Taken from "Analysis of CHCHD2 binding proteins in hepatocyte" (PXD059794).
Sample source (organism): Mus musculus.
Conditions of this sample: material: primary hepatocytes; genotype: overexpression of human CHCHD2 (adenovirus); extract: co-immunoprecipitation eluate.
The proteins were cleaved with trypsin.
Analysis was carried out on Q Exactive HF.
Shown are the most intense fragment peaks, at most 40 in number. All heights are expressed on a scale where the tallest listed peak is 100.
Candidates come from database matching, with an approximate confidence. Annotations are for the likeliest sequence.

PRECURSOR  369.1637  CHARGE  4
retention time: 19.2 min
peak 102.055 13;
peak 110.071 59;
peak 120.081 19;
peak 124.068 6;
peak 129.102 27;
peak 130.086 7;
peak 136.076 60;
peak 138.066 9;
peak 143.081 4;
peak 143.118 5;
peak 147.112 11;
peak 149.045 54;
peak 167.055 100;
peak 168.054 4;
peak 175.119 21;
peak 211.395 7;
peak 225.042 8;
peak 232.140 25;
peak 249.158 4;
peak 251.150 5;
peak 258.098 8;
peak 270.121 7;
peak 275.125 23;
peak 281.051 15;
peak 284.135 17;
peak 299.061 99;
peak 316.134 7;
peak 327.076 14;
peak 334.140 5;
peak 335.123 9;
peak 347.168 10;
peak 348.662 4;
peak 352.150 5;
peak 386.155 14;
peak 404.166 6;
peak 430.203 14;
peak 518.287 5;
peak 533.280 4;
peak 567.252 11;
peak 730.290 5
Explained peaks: 175.119 [y1 +R] | 232.140 [y2 +G] | 347.168 [y3 +D] | 316.134 [y5²⁺ +HM(+15.99)] | 275.125 [b2 +HH] | 138.066 [b2²⁺] | 404.166 [b3 +E] | 730.290 [b5 +YY] | 430.203 [y4-CH4SO] | 284.135 [y5-CH4SO²⁺] | 386.155 [b3-H2O] | 102.055 [immonium E] | 110.071 [immonium H] | 136.076 [immonium Y]
Ranking:
1. HHEYYLHM(+15.99)DGR 99%
Modified residues: oxidation on M8
Molecular formula: C64H88N20O19S
Cleavages seen: 7 of 10
Organism: Mus musculus
Precursor neutral mass: 1472.626 Da